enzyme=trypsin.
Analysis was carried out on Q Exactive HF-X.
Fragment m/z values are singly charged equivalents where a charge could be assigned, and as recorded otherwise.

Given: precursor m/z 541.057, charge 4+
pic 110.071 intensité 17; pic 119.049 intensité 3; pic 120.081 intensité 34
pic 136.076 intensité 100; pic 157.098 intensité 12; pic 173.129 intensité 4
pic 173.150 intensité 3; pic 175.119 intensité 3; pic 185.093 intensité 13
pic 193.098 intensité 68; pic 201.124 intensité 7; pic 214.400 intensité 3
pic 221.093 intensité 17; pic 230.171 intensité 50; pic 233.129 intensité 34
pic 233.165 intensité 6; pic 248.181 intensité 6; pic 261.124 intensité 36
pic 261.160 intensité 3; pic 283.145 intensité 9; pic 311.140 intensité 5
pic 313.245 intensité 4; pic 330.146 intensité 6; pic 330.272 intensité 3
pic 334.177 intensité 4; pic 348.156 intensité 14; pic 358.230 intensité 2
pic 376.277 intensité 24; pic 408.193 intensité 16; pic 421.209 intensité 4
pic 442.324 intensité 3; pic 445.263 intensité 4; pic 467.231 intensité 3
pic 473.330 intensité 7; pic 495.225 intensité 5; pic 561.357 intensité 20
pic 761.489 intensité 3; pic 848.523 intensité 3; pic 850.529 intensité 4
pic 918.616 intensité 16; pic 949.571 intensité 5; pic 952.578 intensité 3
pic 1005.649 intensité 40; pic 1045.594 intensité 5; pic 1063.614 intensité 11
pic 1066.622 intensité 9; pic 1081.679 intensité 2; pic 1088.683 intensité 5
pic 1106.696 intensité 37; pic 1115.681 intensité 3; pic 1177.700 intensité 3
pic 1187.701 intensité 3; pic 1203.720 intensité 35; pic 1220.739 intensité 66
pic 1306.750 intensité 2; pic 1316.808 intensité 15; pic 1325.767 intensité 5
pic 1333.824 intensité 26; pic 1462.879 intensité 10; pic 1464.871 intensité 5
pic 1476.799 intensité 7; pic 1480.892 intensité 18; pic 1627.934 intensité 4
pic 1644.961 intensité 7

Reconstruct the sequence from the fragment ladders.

The neutral mass is 2160.199 Da for the 4+ precursor at m/z 541.057.

Starting from water plus a proton (19.018), the y series reads from the C-terminus:
y1 376.277: +357.259 = K(+229.16)
y3 561.357: +185.080 = possibly A + N, or G + Q (order not shown)
y4 918.616: +357.259 = K(+229.16)
y5 1005.649: +87.033 = S
y6 1106.696: +101.047 = T
y7 1220.739: +114.043 = N
y8 1333.824: +113.085 = L/I
y9 1480.892: +147.068 = F
From the last y ion to the whole peptide (MH+): 680.31 = residues left unassigned

b series (read from the N-terminus; start 1.007, a proton):
b2 221.093: +220.086 = possibly G + Y (order not shown)
b3 334.177: +113.084 = L/I
b4 421.209: +87.032 = S

b 421.209 plus y 1480.892 differs from the neutral mass plus two protons by 260.11 = possibly L/I + M(+15.99), or P + Y (order not shown)

From these steps alone: {220.086}LS{260.11}FLNTSK(tmt){185.080}K(tmt). Leu and Ile weigh the same, so both are written L.

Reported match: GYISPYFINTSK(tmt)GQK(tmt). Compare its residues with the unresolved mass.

220.086 Da is GY, whose residues add up to 220.085.
260.11 Da is PY, whose residues add up to 260.116.
185.080 Da is GQ, whose residues add up to 185.080.
The whole peptide comes to 2160.198 Da, against 2160.199 measured.

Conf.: very high, 99%
Peak assignments:
imm. F 120.08
imm. Y 136.08
int(SP-CO) 157.10
int(IS-CO) 173.13
int(SP) 185.09
a2+ 193.10
int(IS) 201.12
b2+ 221.09
whole tag 230.17
int(PY-CO) 233.13
int(FI-CO) 233.17
int(PY) 261.12
int(FI) 261.16
int(YF-CO) 283.15
int(YF) 311.14
int(SPY-H2O) 330.15
b3+ 334.18
int(SPY) 348.16
y1+ 376.28
int(PYF) 408.19
b4+ 421.21
int(SPYF) 495.23
y3+ 561.36
y4+ 918.62
y5+ 1005.65
y6-H2O+ 1088.68
y6+ 1106.70
y7-NH3+ 1203.72
y7+ 1220.74
y8-NH3+ 1316.81
y8+ 1333.82
y9-H2O+ 1462.88
y9+ 1480.89